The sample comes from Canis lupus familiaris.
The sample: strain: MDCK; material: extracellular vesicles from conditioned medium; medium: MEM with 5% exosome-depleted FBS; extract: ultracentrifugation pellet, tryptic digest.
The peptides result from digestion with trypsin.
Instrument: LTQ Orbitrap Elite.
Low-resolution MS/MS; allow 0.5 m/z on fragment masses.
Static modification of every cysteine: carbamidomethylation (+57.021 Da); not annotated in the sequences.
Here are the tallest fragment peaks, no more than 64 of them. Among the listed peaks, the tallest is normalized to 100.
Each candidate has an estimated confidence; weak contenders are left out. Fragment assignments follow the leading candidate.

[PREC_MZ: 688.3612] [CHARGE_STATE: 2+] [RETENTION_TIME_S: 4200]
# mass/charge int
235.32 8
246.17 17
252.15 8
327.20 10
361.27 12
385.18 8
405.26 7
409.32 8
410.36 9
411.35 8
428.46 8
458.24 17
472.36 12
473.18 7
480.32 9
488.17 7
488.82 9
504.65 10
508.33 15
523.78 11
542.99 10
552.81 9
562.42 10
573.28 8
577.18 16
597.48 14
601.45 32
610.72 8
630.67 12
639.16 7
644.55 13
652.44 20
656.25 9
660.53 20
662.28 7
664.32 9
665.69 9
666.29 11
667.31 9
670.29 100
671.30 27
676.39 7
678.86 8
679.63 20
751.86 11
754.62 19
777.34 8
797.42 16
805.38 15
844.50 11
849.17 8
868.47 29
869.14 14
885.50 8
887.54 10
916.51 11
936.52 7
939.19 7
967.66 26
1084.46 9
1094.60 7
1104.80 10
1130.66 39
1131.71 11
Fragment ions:
246.17  y2
361.27  y3
409.32  b4
480.32  a5
508.33  b5
597.48  y5
601.45  y11++ or b12++
679.63  p-H2O++
797.42  y7
868.47  y8
916.51  b9
967.66  y9
1104.80  y10
1130.66  b11
1131.71  b11 isotope
Best candidate: SSPHVALSHVDAR (prob. 99%)
PTMs: none | Bonds covered: 8 of 12 | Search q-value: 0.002 | Observed mass: 1374.708 Da